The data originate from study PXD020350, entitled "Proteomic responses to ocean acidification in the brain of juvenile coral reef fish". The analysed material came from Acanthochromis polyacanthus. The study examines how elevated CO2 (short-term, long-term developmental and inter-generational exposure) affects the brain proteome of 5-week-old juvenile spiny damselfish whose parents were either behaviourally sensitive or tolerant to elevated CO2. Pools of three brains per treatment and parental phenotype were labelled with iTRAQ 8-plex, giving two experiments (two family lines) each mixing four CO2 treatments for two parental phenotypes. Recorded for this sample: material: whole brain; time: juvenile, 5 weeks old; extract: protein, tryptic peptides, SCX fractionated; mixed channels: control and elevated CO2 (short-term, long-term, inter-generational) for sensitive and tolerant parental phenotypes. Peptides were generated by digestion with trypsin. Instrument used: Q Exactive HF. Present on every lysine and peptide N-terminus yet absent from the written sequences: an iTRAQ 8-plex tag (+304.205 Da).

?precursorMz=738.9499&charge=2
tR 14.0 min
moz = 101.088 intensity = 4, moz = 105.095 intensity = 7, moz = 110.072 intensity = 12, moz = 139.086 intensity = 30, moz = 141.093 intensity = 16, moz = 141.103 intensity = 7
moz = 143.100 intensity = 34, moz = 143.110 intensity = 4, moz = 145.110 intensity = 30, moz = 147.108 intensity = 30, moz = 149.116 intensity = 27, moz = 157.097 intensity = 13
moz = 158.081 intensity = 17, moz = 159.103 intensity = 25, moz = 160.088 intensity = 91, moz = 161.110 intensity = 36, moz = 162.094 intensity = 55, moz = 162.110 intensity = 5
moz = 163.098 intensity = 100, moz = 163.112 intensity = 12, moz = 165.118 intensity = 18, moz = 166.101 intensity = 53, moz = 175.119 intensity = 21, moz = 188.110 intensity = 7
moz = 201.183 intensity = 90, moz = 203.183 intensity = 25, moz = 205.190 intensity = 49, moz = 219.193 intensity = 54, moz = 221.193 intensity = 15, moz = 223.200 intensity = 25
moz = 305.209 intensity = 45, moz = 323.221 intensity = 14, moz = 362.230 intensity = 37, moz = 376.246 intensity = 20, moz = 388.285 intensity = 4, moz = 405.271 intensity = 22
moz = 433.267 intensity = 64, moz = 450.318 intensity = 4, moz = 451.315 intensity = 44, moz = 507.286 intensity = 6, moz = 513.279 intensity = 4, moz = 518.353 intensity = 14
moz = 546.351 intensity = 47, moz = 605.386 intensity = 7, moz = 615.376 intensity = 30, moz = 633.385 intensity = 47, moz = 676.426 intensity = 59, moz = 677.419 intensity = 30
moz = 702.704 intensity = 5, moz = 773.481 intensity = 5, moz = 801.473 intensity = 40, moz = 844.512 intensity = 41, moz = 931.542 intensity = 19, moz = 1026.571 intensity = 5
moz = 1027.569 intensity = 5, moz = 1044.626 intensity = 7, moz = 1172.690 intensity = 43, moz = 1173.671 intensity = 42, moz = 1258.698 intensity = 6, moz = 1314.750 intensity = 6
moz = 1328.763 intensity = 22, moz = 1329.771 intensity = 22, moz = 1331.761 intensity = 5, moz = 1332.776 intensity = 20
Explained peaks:
- b2, 433.267
- y3, 676.426
- b3, 546.351
- b4, 633.385
- tag ion, 305.209
- y1, 451.315
- y5, 844.512
- b6, 801.473
- b1, 362.230
- b4-H2O, 615.376
- a2, 405.271
- y6, 931.542
- a3, 518.353
- y7, 1044.626
- a4, 605.386
- b8 iso1, 1027.569
- b8, 1026.571
Proposed peptide: GALSPAPQK
Chance of being right: 99%
Molecular formula: C52[13C]14H113N17[15N]2O18
Bond coverage: 6 of 8
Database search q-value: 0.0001
From protein: Myelin basic protein (A0A3Q1EK22)
Location: 45-53
Measured neutral mass: 1475.885 Da
Residues the ladder does not order: P5-A6, P7-Q8